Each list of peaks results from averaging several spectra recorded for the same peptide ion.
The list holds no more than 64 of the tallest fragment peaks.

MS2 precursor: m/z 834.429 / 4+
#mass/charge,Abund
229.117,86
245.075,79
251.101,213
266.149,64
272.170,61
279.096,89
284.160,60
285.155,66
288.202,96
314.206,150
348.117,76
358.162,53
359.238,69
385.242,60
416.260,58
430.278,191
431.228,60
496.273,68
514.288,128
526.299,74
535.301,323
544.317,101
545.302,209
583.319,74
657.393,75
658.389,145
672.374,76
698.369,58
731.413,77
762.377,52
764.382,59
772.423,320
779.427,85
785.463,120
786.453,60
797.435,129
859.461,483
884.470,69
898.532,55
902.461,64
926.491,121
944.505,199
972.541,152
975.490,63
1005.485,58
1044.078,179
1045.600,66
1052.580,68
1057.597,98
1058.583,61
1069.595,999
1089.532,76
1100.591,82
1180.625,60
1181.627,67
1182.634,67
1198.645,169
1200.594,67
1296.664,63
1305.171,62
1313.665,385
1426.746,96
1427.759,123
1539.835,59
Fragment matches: 359.238 y3 | 672.374 y6 | 785.463 y7 | 898.532 y8 | 1045.600 y9 | 1182.634 y21(2+) | 279.096 b2 | 1296.664 y23-H2O(2+) | 348.117 b3-H2O | 251.101 a2 | 786.453 y7 13C
Suggested sequence: DYSFLVMDYLPPR[Deamidated]PLDAHSAFILGQQIAR (confidence 75%) or DYSFLVMDYLPPRPLDAHSAFILGQQ[Deamidated]IAR (confidence 5%) or DYSFLVMDYLPPRPLDAHSAFILGQ[Deamidated]QIAR (confidence 5%)
The peaks do not settle the modification site.
Protein: Probable ketoamine kinase YniA (yniA, P77739)
Residues: 84-112

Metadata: The sample material stems from Escherichia coli. Fragmentation technique: HCD.